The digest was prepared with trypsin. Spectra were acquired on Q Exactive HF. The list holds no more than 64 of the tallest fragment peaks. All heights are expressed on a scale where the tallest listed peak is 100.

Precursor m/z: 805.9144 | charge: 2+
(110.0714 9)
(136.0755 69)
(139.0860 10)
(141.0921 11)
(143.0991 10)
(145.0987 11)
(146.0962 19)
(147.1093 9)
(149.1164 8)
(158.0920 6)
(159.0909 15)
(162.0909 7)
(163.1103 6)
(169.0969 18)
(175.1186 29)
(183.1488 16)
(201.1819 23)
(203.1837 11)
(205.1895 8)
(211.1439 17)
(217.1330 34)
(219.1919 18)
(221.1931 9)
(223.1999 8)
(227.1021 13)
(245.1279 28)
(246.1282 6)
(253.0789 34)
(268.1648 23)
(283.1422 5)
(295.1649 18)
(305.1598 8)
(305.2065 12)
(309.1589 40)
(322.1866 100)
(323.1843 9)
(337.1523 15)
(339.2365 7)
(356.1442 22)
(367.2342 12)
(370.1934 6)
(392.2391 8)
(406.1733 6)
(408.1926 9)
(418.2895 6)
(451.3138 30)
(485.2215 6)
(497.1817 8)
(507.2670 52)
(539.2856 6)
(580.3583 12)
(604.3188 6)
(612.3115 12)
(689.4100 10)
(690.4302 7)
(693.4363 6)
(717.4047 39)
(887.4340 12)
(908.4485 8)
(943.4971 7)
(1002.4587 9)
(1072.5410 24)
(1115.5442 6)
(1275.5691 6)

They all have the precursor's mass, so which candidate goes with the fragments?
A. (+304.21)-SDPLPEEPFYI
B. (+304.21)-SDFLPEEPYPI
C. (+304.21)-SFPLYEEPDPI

(+304.21)-SDPLPEEPFYI (A).

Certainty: very strong
Assigned peaks:
- Imm-Y, 136.0755
- y2, 295.1649
- int(PEE), 356.1442
- b1, 392.2391
- int(PFY), 408.1926
- b2, 507.2670
- y4, 539.2856
- b3, 604.3188
- a4, 689.4100
- b4, 717.4047
- b6, 943.4971
- b7, 1072.5410